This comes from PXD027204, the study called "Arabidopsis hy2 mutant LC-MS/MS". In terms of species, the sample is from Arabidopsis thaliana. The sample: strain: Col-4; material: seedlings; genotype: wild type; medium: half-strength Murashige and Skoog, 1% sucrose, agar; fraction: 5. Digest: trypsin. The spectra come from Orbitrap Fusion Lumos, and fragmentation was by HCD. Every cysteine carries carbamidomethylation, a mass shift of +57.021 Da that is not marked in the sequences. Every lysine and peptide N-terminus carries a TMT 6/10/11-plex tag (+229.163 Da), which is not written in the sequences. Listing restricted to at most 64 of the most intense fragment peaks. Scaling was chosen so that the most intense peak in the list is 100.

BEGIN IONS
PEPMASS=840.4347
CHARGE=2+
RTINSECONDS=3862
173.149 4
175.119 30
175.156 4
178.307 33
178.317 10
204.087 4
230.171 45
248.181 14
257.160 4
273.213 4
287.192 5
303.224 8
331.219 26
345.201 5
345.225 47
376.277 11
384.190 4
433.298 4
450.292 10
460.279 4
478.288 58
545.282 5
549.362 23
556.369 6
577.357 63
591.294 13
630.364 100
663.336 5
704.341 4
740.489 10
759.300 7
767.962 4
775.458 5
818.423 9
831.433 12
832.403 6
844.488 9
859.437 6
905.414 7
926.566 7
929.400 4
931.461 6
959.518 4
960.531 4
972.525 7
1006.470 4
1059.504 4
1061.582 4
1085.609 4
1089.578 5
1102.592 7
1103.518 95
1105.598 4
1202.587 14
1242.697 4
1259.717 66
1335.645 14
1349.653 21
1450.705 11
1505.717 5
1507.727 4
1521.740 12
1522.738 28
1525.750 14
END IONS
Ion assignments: 175.119 = y1; 345.225 = y3; 591.294 = y5; 905.414 = y8; 1006.470 = y9; 1103.518 = y10; 1202.587 = y11; 1349.653 = y12; 331.219 = b1; 478.288 = b2; 577.357 = b3; 775.458 = b5; 960.531 = b7; 1089.578 = b8; 1335.645 = b10; 257.160 = y2-17; 460.279 = b2-18; 303.224 = a1; 450.292 = a2; 549.362 = a3; 1061.582 = a8; 831.433 = parent-18(2+); 384.190 = int PTGQ; 230.171 = whole tag
Ranked matches:
- TFVPTGQEMDAVR (99%)
Modified residues: only the fixed ones | Chemical formula: C70[13C]4H119N18[15N]O23S | Precursor error: -0.2 ppm | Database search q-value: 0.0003 | Measured neutral mass: 1678.855 Da | Residues the ladder does not order: G6-Q7, M9-D10, A11-V12